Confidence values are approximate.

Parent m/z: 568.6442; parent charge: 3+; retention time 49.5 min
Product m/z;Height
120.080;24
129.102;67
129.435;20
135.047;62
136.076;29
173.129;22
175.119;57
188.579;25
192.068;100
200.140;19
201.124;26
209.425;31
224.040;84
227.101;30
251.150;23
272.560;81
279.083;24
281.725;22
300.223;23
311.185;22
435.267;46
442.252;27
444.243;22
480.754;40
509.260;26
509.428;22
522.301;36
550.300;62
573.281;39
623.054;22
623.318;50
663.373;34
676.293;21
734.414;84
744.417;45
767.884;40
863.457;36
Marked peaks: 120.080 b2-17(2+), 175.119 y1, 435.267 y3, 442.252 b3, 480.754 y8(2+), 550.300 y4, 623.318 y11-17(2+), 663.373 y5, 734.414 y6, 744.417 b6, 863.457 y7
Candidate peptides:
- RVWKSSPEALDFIR (secure)
Modified residues: none; Elemental formula: C78H122N22O21; Calculated mass: 1702.9155 Da; Precursor mass error: -2.8 ppm; Explained intensity: 35%; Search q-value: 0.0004; Protein match: Rho GTPase-activating protein 36 (Arhgap36, B1AUC7); Location: 427-440; Protein's organism: Mus musculus

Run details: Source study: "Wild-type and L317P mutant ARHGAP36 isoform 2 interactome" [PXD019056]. Sampled organism(s): Mus musculus. Sample conditions: strain: NIH-3T3; material: fibroblast cells; treatment: retroviral transduction of ARHGAP36-LAP; time: 24 hours after transduction; medium: DMEM with 10% calf serum; extract: LAP tandem affinity purification (anti-GFP and S-protein beads), on-bead digest. For digestion, trypsin was used.